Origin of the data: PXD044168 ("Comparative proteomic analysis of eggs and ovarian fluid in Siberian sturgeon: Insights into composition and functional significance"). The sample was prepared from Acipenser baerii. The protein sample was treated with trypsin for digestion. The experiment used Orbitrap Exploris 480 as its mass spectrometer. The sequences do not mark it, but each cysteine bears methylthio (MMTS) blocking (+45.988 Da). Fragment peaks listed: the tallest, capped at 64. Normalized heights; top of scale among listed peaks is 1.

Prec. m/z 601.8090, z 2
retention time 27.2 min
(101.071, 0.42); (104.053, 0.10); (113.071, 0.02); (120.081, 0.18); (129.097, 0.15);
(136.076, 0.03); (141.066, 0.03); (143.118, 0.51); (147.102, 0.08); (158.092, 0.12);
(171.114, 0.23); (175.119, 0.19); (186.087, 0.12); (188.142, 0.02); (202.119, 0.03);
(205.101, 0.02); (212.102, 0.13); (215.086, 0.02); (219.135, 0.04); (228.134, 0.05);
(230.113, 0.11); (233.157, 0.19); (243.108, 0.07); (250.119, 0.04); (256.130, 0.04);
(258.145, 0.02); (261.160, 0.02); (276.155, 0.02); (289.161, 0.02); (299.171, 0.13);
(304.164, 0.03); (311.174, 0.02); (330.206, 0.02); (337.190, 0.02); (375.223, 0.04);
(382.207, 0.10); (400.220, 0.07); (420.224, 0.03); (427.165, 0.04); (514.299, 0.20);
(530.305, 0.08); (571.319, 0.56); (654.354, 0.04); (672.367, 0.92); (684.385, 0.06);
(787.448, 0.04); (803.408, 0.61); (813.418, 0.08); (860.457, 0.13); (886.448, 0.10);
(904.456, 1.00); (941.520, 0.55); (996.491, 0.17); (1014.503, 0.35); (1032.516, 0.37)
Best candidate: AVQTMTGPLER [probable, 90%]
Modified residues: none
Monoisotopic mass: 1201.6125 Da
Precursor error: -7.5 ppm
Explained intensity: 73%
Backbone bonds with an ion: 8 of 10
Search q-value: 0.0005
Specificity: one end was not made by the enzyme
Order taken from the database: A1-V2, P8-L9
Ion assignments: {"101.07": "imm Q", "104.05": "imm M", "143.12": "a2", "158.09": "y1-NH3", "171.11": "b2", "175.12": "y1", "202.12": "QT-CO internal", "212.10": "QT-H2O internal", "228.13": "VQ internal", "230.11": "QT internal", "256.13": "TGP internal", "299.17": "b3", "304.16": "y2", "382.21": "b4-H2O", "400.22": "b4", "514.30": "y4", "571.32": "y5", "654.35": "y6-H2O", "672.37": "y6", "803.41": "y7", "886.45": "y8-H2O", "904.46": "y8", "1014.50": "y9-H2O", "1032.52": "y9"}